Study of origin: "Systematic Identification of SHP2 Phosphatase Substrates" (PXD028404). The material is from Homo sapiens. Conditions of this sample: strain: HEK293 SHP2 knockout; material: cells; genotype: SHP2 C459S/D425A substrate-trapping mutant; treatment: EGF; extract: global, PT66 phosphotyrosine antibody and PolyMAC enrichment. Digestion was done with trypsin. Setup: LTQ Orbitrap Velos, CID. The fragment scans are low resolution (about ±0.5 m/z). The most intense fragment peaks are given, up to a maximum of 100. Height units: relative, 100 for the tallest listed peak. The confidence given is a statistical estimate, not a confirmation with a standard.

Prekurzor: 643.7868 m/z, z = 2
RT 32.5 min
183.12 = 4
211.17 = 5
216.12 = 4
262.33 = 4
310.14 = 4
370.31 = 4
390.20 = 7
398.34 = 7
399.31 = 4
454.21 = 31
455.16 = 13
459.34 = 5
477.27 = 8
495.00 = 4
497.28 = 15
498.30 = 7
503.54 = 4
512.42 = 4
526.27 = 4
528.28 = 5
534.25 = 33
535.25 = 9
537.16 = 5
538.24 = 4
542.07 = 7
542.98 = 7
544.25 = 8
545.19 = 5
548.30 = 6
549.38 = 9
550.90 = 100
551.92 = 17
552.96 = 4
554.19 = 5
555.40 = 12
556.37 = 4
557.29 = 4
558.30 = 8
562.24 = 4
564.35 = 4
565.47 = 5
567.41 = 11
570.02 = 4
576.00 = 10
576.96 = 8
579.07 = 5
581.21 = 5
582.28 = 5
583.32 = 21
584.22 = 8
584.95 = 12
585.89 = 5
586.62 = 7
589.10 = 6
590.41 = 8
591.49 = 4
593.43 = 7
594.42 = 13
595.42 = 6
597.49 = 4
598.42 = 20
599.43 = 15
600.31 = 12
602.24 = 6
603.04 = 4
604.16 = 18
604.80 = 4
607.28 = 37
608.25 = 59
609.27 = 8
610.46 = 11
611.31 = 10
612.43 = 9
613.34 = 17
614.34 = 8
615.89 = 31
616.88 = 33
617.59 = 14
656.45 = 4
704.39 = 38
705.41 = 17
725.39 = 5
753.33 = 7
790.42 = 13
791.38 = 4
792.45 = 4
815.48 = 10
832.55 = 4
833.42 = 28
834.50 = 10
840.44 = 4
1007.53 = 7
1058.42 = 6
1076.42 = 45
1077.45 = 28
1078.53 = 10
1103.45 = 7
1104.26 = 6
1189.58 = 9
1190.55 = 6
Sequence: PLY[+79.9663]EGLGSGGEK (confident, 99%)
Monoisotopic mass: 1285.5591 Da
Precursor mass error: -0.1 ppm
Protein match: Actin-related protein 10 (ACTR10, Q9NZ32)
Protein positions: 2-13
Species: Homo sapiens
Measured neutral mass: 1285.559 Da
Order not shown by the fragments: G5-L6, G9-K12
Labelled peaks:
183.12 a2
211.17 b2
390.20 y4
454.21 b3
455.16 b3 isotope
459.34 y5-H2O
477.27 y5
534.25 y6
535.25 y6 isotope
583.32 b4
584.22 b4 isotope
704.39 y8
705.41 y8 isotope
725.39 a6
753.33 b6
815.48 y9-H2O
833.42 y9
834.50 y9 isotope
1058.42 y10-H2O
1076.42 y10
1077.45 y10 isotope
1189.58 y11
1190.55 y11 isotope